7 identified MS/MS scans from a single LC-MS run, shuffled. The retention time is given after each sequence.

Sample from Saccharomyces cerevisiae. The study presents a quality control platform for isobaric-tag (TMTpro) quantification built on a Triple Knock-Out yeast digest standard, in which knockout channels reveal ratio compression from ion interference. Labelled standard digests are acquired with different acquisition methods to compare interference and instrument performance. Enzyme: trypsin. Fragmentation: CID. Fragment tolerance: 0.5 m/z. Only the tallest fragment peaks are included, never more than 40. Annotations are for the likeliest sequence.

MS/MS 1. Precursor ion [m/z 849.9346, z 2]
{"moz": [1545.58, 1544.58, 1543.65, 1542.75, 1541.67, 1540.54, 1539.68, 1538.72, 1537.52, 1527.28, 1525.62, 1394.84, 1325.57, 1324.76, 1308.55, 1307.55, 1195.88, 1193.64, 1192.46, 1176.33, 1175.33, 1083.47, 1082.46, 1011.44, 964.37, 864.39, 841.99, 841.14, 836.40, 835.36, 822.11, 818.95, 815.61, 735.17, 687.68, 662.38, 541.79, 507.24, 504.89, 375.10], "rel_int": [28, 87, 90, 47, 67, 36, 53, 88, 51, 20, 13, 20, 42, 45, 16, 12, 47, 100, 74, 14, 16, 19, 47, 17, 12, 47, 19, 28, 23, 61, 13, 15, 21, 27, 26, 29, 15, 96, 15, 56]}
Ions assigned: 375.10 y3, 507.24 b2, 735.17 b4, 835.36 y7, 841.14 precursor-H2O++, 864.39 b5, 964.37 y8, 1011.44 b6, 1082.46 b7, 1083.47 b7 M+1, 1192.46 y10, 1307.55 y11, 1324.76 b9, 1325.57 b9 M+1
Sequences that fit:
  [+304.2054]-SDNNEFAIESIR (prob. 99%)
RT: 15.8 min

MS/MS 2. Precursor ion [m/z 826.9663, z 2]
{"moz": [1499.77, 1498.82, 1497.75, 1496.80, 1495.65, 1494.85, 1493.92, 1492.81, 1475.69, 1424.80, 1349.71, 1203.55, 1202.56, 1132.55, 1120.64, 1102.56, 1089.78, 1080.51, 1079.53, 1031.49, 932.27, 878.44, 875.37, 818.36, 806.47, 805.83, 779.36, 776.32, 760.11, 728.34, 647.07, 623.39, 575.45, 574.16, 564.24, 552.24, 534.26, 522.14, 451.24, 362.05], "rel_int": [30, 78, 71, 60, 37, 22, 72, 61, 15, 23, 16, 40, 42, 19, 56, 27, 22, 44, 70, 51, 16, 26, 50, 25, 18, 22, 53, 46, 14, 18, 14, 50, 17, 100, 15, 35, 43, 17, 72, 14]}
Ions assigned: 362.05 b1, 451.24 y1, 564.24 y2, 574.16 b3, 760.11 b4, 806.47 y5, 1079.53 y7, 1080.51 y7 M+1, 1202.56 b9, 1203.55 b9 M+1
Sequences that fit:
  [+304.2054]-GPDWSGNAIK[+304.2054] (prob. 99%)
RT: 14.4 min

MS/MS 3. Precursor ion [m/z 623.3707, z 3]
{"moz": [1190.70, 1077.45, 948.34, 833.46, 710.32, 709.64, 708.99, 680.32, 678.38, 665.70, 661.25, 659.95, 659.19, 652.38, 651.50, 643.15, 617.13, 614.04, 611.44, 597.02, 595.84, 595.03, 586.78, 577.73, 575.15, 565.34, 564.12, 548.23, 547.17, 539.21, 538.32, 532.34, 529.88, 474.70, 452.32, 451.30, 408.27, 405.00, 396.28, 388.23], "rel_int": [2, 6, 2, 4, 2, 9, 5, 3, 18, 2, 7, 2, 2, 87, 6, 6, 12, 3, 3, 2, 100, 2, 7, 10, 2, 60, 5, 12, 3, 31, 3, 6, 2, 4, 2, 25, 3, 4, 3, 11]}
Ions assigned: 396.28 y4++, 408.27 b5-H2O++, 451.30 y1, 452.32 y1 M+1, 474.70 b6++, 532.34 b2, 539.21 b7++, 548.23 y2-NH3, 565.34 y2, 586.78 b8-H2O++, 595.84 b8++, 652.38 b9++, 678.38 y3, 709.64 b10++ or y10-H2O++, 833.46 b5, 1077.45 b7, 1190.70 b8
Sequences that fit:
  [+304.2054]-QVSTLDELLNK[+304.2054] (prob. 99%)
RT: 34.0 min

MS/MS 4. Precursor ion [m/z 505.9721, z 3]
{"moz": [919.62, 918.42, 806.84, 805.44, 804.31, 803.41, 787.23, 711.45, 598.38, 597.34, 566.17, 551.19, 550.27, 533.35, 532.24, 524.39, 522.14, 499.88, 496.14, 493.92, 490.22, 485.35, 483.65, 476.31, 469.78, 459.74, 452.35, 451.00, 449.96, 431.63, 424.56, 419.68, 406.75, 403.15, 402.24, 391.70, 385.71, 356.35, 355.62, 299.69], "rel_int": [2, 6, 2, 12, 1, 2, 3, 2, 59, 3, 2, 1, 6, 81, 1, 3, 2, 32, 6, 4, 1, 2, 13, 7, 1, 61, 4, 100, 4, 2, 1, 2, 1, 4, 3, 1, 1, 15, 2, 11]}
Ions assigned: 299.69 y2++, 356.35 y3++, 403.15 b5++, 451.00 b6-H2O++ or y1, 459.74 b6++, 483.65 y6-H2O++, 499.88 precursor-H2O+++, 524.39 b7-H2O++, 533.35 b7++, 598.38 y2, 805.44 b5, 918.42 b6
Sequences that fit:
  [+304.2054]-LNDGTLFK[+304.2054] (prob. 99%)
RT: 23.3 min

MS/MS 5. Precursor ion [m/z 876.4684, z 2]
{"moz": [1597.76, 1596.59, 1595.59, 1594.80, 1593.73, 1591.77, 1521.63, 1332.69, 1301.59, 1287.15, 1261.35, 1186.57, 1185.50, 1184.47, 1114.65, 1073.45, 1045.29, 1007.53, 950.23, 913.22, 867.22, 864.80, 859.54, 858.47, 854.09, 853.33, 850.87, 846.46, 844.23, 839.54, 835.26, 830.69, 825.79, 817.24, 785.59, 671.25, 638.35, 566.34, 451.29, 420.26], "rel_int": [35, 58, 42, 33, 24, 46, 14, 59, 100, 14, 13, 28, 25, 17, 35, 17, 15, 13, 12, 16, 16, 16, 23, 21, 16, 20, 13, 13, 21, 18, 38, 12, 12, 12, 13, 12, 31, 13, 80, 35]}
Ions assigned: 420.26 b1, 451.29 y1, 566.34 y2, 638.35 b3, 839.54 y4, 867.22 precursor-H2O++, 1073.45 b6, 1114.65 y6, 1186.57 b7, 1301.59 b8, 1332.69 y8
Sequences that fit:
  [+304.2054]-DAFFQC[+57.0215]LDK[+304.2054] (prob. 99%)
RT: 28.3 min

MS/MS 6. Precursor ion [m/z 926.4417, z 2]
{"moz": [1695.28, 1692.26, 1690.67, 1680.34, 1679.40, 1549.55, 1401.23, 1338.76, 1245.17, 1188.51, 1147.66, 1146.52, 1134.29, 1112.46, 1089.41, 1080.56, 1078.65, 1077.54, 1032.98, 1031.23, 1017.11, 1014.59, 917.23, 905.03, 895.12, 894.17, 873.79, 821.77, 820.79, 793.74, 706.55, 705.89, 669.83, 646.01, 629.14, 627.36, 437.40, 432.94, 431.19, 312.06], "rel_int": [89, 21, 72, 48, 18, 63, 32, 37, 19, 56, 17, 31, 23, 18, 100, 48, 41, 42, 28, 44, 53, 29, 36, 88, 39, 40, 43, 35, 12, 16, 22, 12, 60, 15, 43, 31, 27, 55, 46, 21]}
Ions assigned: 431.19 y3, 646.01 y5, 706.55 b4, 917.23 precursor-H2O++, 1014.59 y8-NH3, 1031.23 y8, 1077.54 b7, 1146.52 y9, 1147.66 y9 M+1, 1188.51 b8-H2O, 1549.55 b11
Sequences that fit:
  [+304.2054]-QTGDDQQESQQQR (prob. 99%)
RT: 2.8 min

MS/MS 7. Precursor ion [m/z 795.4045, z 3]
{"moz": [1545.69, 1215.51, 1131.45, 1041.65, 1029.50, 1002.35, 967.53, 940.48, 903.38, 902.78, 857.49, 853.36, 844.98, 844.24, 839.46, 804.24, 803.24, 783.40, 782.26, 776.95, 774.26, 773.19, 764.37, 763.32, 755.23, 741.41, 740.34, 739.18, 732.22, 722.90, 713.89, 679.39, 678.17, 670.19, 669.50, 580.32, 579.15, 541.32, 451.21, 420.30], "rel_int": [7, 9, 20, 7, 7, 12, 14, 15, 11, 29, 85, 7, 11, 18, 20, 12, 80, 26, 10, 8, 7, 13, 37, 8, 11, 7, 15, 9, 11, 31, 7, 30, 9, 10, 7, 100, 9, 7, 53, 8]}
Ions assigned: 420.30 y4++, 451.21 y1, 580.32 y2, 669.50 y9-H2O++, 678.17 y9++, 679.39 y3, 713.89 b11-H2O++, 722.90 b11++, 732.22 b4, 764.37 b12-H2O++, 773.19 b12++, 782.26 y11-H2O++, 803.24 b5, 804.24 b5 M+1, 839.46 y4, 902.78 b14++, 940.48 y5, 967.53 b15++ or y15-H2O++, 1029.50 b7, 1041.65 y6, 1215.51 b9, 1545.69 b12
Sequences that fit:
  [+304.2054]-QNNAAPEGEQTTC[+57.0215]VEK[+304.2054] (prob. 99%)
RT: 5.1 min